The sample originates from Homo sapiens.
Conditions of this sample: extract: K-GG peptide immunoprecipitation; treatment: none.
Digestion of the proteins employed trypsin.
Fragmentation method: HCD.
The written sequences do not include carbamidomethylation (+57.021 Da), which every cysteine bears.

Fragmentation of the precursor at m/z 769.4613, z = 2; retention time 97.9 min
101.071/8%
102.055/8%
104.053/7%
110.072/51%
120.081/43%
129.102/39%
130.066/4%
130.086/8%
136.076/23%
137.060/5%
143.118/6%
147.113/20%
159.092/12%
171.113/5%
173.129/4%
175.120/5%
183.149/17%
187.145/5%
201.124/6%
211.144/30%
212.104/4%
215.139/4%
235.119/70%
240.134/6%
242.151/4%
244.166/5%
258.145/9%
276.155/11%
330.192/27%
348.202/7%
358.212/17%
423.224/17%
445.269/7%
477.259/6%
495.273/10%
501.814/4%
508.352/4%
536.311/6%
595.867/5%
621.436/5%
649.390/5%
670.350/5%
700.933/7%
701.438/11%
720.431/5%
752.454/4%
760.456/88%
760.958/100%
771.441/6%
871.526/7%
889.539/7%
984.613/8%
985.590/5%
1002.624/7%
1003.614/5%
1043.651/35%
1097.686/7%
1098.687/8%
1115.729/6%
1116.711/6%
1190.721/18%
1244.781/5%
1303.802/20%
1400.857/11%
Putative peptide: HPLFPLLALLFEK (0.50) / HPLFPLLALIFEK (0.50)
Interpreted peaks (first sequence):
m/z 147.113: y1+
m/z 276.155: y2+
m/z 423.224: y3+
m/z 536.311: y4+
m/z 649.390: y5+
m/z 720.431: y6+
m/z 1043.651: y9+
m/z 1190.721: y10+
m/z 595.867: y10++
m/z 1303.802: y11+
m/z 1400.857: y12+
m/z 700.933: y12++
m/z 235.119: b2+
m/z 348.202: b3+
m/z 495.273: b4+
m/z 889.539: b8+
m/z 445.269: b8++
m/z 1002.624: b9+
m/z 501.814: b9++
m/z 129.102: y1-H2O+
m/z 130.086: y1-NH3+
m/z 258.145: y2-H2O+
m/z 330.192: b3-H2O+
m/z 477.259: b4-H2O+
m/z 871.526: b8-H2O+
m/z 984.613: b9-H2O+
m/z 1097.686: b10-H2O+
m/z 760.456: parent-H2O++
m/z 760.958: parent-NH3++
m/z 183.149: PL-CO internal
m/z 211.144: PL internal
m/z 358.212: PLF internal
m/z 508.352: PLLAL internal
m/z 621.436: PLLALL internal
m/z 102.055: Imm-E
m/z 110.072: Imm-H
m/z 120.081: Imm-F
m/z 701.438: y12++ isotope
m/z 1098.687: b10-H2O+ isotope